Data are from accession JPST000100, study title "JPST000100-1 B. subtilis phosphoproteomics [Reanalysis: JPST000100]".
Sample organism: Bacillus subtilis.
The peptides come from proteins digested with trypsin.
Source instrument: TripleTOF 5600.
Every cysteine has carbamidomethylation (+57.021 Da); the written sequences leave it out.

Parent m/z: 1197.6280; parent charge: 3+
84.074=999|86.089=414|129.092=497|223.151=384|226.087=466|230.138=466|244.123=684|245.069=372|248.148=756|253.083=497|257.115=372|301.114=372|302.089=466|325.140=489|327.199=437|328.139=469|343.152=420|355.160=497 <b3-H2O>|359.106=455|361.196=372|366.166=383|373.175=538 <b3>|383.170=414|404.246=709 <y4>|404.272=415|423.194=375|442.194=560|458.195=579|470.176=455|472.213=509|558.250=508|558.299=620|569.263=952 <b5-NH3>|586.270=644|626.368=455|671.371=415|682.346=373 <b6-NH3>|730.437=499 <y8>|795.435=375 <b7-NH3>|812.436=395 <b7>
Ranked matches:
1. KDENVLLIGEDVAGGAAVDHLQDDEAWGGVLGVTK | 60%
2. other | 40%
Neutral mass: 3589.862 Da